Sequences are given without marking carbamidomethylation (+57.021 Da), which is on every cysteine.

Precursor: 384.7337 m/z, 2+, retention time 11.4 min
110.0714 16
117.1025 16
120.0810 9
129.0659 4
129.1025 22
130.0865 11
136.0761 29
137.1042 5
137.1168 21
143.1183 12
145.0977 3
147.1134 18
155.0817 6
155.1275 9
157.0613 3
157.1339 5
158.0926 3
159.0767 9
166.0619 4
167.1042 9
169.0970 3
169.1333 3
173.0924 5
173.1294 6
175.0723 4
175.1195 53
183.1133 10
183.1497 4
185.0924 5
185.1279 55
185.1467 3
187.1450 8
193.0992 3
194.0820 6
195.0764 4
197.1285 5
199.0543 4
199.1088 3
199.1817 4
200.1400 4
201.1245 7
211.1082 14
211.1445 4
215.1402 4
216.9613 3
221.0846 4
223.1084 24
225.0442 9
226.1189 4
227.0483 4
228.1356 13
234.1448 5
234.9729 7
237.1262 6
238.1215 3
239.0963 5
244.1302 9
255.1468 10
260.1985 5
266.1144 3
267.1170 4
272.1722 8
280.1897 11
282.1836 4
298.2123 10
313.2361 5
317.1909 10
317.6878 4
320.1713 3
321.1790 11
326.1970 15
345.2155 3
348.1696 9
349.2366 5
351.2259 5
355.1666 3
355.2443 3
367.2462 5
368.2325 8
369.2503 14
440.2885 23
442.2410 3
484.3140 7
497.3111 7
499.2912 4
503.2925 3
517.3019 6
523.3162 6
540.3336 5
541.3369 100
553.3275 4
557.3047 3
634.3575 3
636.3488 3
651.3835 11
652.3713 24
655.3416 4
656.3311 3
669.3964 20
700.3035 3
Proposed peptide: VQTAALR[Label:13C(6)15N(4)], 0.99
Mods: a heavy SILAC label on R7; Chemical formula: C26[13C]6H59N7[15N]4O10; Calculated monoisotopic mass: 767.4529 Da; Explained intensity: 34%; Bond coverage: 6 of 6; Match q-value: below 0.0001; Residues whose order the peaks leave open: none
Assignments: 541.3369 = y5 | 185.1279 = y1 | 652.3713 = y6-NH3 | 440.2885 = y4 | 669.3964 = y6 | 326.1970 = y6-H2O++ | 369.2503 = y3 | 211.1082 = b2-NH3 | 228.1356 = b2 | 651.3835 = y6-H2O | 298.2123 = y2 | 244.1302 = internal TAA | 200.1400 = a2 | 226.1189 = internal TAA-H2O

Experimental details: The material is from Homo sapiens. Experimental condition: strain: PC-3; material: cells; extract: streptavidin pull-down of APEX-biotinylated proteins; silac mix: light empty-vector APEX control and heavy APEX-G3BP1. Protein cleavage by trypsin. Precursors were fragmented using HCD; instrument: Orbitrap Fusion Lumos.